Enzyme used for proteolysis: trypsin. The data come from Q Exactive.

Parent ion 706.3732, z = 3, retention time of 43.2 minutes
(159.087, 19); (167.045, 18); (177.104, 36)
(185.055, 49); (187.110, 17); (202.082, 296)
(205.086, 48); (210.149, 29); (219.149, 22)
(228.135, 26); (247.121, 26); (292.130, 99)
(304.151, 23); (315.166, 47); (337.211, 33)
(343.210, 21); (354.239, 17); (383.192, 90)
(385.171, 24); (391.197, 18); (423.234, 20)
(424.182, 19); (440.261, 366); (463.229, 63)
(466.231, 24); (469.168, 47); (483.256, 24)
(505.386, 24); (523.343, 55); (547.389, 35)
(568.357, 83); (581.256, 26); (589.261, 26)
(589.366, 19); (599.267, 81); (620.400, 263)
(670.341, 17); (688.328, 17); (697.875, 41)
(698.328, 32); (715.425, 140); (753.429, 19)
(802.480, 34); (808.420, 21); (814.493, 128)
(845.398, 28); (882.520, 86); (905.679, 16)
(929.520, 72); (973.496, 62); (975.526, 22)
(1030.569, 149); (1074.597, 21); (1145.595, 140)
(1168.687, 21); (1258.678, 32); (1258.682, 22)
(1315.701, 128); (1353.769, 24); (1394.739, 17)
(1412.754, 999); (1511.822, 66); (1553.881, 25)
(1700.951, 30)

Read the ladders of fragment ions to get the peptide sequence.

Precursor (3+) at m/z 706.3732: neutral mass 2116.098 Da.

Stepping through the y ions from the C-terminus, beginning from water plus a proton (19.018):
y(n) 343.210: +324.192 = an unread stretch
y(n) 440.261: +97.051 = P
y(n) 568.357: +128.096 = K
y(n) 715.425: +147.068 = F
y(n) 814.493: +99.068 = V
y(n) 929.520: +115.027 = D
y(n) 1030.569: +101.049 = T
y(n) 1145.595: +115.026 = D
y(n) 1258.678: +113.083 = L/I
y(n) 1315.701: +57.023 = G
y(n) 1412.754: +97.053 = P
y(n) 1511.822: +99.068 = V
Final y -> MH+: 605.28 = an unread stretch

We read the b series from the N-terminus, starting from a proton (1.007):
b2 202.082: +201.075 = a gap consistent with N + S
b3 315.166: +113.084 = L/I

Joining the ladders at b 315.166 and y 1511.822: 291.12 = a gap consistent with Q + Y

The steps fix (201.075 Da)L(291.12 Da)VPGLDTDVFKP(324.192 Da), where a mass stands for residues that they leave open. L = Leu or Ile.

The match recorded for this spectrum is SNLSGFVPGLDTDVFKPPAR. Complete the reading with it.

- SN: calculated 201.075, observed 201.075
- SGF: calculated 291.122, observed 291.12
- PAR: calculated 324.191, observed 324.192
Its calculated mass is 2116.095 Da, and the precursor gives 2116.098.

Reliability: 0.99
Fragment annotation: y13 = 1412.754 | y4 = 440.261 | b2 = 202.082 | y9 = 1030.569 | y6 = 715.425 | y10 = 1145.595 | y7 = 814.493 | y12 = 1315.701 | int SGF = 292.130 | int PGLD = 383.192 | y5 = 568.357 | int PGLDTD = 599.267 | y8 = 929.520 | y14 = 1511.822 | b2-NH3 = 185.055 | b3 = 315.166 | y13-H2O^2 = 697.875 | y11 = 1258.678 | b6-NH3 = 589.261 | int NL = 228.135 | b4-NH3 = 385.171 | y3 = 343.210 | y4-NH3 = 423.234 | int SGFV = 391.197 | b7-NH3 = 688.328 | y13-H2O = 1394.739